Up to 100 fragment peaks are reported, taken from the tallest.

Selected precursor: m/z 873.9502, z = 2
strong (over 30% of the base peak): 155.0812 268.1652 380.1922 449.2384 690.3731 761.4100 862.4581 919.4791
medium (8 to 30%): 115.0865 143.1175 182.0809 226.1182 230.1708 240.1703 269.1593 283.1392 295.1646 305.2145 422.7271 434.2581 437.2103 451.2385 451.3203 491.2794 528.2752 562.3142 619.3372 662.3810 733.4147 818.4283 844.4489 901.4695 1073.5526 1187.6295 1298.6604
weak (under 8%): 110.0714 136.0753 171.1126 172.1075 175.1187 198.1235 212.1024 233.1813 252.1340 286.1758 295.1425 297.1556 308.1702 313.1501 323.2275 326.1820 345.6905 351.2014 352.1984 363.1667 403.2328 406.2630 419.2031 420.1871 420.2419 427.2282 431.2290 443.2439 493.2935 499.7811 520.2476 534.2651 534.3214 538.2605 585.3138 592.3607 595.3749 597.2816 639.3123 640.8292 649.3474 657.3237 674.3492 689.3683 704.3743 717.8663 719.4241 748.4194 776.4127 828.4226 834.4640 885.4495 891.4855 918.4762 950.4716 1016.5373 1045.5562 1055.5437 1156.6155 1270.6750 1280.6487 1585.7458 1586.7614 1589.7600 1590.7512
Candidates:
* [+304.2071]-EGAGAATGPGPQPGLY	very strong, 99%
Mods: a TMTpro tag on the N-terminus; Chemical formula: C71[13C]7H120N18[15N]2O25; Calculated mass: 1745.8909 Da; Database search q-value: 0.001; Protein's organism: Homo sapiens; Neutral mass: 1745.886 Da
Labelled peaks: imm. Y (136.0753), internal-GL-CO (143.1175), internal-GP (155.0812), internal-GL (171.1126), y1 (182.0809), internal-PQ-CO (198.1235), internal-GPG (212.1024), internal-PQ (226.1182), internal-PGP (252.1340), internal-PGL (268.1652), internal-GPQ (283.1392), y2 (295.1646), whole tag (305.2145), internal-TGPG (313.1501), internal-PGPQ (380.1922), a1 (406.2630), y4-H2O (431.2290), b1 (434.2581), y4 (449.2384), b2 (491.2794), internal-PGPQPG (534.2651), a3 (534.3214), b3 (562.3142), b4 (619.3372), y6-NH3 (657.3237), a5 (662.3810), y6 (674.3492), b5 (690.3731), a6 (733.4147), b6 (761.4100), y8 (828.4226), a7 (834.4640), b7-H2O (844.4489), b7 (862.4581), y9 (885.4495), a8 (891.4855), b8-H2O (901.4695), b8 (919.4791), b9 (1016.5373), a10 (1045.5562), b10-H2O (1055.5437), b10 (1073.5526), a12 (1270.6750), b12-H2O (1280.6487), b12 (1298.6604)

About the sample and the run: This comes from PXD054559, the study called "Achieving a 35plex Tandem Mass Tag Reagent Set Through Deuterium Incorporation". Biological source: Homo sapiens. The sample: material: cells. Proteolysis: trypsin. Fragmentation was done with HCD.